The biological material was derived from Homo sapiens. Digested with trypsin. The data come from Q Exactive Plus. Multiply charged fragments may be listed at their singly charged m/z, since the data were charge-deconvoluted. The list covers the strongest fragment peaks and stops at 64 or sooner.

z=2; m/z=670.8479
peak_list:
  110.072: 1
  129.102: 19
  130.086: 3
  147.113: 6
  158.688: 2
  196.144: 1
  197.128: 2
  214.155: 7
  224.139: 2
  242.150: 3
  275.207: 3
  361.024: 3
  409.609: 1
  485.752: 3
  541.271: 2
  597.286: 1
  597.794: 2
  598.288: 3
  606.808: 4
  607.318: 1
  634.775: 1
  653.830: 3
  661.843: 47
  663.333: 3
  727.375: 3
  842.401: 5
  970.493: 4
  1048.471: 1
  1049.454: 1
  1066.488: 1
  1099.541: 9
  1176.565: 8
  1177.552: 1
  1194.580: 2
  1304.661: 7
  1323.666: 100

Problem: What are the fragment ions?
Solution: y1-18 at 129.102, y1-17 at 130.086, y1 at 147.113, a2 at 214.155, b2-18 at 224.139, b2 at 242.150, y2 at 275.207, y8^2 at 485.752, y9-18^2 at 541.271, b5-17 at 597.286, b10^2 at 597.794, y10^2 at 606.808, parent-18^2 at 661.843, y6 at 727.375, y7 at 842.401, y8 at 970.493, b9-18 at 1048.471, b9-17 at 1049.454, b9 at 1066.488, y9 at 1099.541, b10-18 at 1176.565, b10-17 at 1177.552, b10 at 1194.580

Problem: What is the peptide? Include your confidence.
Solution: QLEKDFSSMKK, probability 99%

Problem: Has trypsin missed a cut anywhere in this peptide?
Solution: Missed cleavages: 2; C-terminal to K4 and K10.

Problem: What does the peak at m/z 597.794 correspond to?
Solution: The ion at m/z 597.794 is b10^2, corresponding to the first 10 residues (QLEKDFSSMK), charge 2+.

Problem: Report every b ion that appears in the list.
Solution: b2, b9 and b10.

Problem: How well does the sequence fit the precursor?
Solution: Calculation gives m/z 670.8476, hence an error of +0.5 ppm.